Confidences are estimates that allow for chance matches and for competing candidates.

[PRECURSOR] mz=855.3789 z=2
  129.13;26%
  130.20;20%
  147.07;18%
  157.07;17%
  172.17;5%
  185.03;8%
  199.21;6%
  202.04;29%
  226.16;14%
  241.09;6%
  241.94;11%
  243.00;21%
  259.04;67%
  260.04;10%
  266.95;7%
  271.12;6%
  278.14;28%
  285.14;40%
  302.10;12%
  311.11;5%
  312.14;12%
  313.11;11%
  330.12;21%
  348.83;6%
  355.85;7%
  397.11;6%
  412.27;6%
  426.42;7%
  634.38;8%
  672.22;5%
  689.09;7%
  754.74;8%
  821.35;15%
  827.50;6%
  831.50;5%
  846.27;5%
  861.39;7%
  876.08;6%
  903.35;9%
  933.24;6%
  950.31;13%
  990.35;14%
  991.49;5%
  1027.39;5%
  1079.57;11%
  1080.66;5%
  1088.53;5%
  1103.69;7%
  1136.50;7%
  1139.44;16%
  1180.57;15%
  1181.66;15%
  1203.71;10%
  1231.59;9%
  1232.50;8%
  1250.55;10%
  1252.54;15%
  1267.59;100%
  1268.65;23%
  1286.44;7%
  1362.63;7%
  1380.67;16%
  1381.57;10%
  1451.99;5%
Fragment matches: 147.07 (y1), 278.14 (y2), 821.35 (y6), 950.31 (y7), 1079.57 (y8), 1180.57 (y9), 1267.59 (y10), 634.38 (y10 2+), 1380.67 (y11), 754.74 (y13 2+), 202.04 (b2), 259.04 (b3), 330.12 (b4), 129.13 (y1-H2O), 1250.55 (y10-NH3), 1362.63 (y11-H2O), 185.03 (b2-NH3), 241.09 (b3-H2O), 241.94 (b3-NH3), 312.14 (b4-H2O), 1027.39 (b10-H2O), 1286.44 (b12-NH3), 302.10 (a4), 861.39 (a9), 846.27 (p-H2O 2+), 1080.66 (y8 isotope), 1268.65 (y10 isotope), 1381.57 (y11 isotope)
Top candidate: SNGALSTEEREEEMK
Confidence: high
Other contenders: none
Theoretical neutral mass: 1708.7574 Da; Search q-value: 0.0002; Protein's organism: Rattus norvegicus; Measured neutral mass: 1708.743 Da; Order not shown by the fragments: S1-N2, R10-E13

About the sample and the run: Derived from Rattus norvegicus. The sample: material: cortical neuron lysate; time: 7 days in vitro; extract: GST-14-3-3 epsilon pull-down. Proteolysis: trypsin. Instrument of acquisition: Orbitrap Fusion. Fragments were measured at unit resolution, so match them within 0.5 m/z.